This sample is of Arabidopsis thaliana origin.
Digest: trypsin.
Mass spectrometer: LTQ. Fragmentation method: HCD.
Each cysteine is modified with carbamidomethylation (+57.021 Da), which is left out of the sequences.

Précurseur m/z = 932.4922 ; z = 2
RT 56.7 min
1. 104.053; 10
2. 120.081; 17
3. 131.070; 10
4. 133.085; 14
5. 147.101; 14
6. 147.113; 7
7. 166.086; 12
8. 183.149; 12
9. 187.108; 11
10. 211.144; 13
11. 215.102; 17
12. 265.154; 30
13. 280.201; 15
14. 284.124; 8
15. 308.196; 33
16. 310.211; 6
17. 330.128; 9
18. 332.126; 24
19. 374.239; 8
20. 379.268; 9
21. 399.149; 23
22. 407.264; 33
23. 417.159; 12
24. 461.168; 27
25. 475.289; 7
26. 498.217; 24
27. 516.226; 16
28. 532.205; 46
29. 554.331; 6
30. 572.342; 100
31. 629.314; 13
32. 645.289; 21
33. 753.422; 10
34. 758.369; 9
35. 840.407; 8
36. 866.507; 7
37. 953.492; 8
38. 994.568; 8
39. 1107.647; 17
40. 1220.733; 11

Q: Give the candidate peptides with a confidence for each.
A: DVDSVLQTLSSFPPIVF
Reliability: firm
Close rivals: -

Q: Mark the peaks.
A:
572.342	y5
407.264	PPIV internal
308.196	PPI internal
265.154	y2
498.217	b5-18
399.149	b4-18
120.081	imm F
215.102	b2
516.226	b5
629.314	b6
211.144	PI internal
417.159	b4
166.086	y1
183.149	PI-28 internal
187.108	a2
330.128	b3
840.407	b8-18
953.492	b9-18
475.289	y4
310.211	PIV internal